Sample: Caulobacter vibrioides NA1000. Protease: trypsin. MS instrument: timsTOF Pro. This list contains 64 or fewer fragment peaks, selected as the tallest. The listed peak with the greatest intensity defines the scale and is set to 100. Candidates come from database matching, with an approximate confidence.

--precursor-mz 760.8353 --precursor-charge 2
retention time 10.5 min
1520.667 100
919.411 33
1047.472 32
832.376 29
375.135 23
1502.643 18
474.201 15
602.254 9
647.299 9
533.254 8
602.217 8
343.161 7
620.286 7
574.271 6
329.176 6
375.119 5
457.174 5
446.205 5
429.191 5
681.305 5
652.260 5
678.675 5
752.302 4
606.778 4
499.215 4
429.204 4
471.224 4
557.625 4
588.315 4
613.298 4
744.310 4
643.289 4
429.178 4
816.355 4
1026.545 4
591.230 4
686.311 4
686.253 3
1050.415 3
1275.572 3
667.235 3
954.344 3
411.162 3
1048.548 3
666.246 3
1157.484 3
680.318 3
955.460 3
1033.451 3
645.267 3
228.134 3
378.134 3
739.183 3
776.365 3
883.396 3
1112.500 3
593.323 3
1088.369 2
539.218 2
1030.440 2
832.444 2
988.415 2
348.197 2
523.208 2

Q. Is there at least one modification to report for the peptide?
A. None to report.

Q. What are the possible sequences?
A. MNEVQSGQNGEEAK (0.99)

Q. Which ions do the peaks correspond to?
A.
y3-H2O 329.176
int NEV 343.161
b3 375.135
a4 446.205
b4-NH3 457.174
b4 474.201
y5 533.254
b5 602.254
y6 647.299
y13-H2O 2+ 686.311
y8 832.376
y9 919.411
b9 988.415
y10-NH3 1030.440
y10 1047.472
y12 1275.572
p 1520.667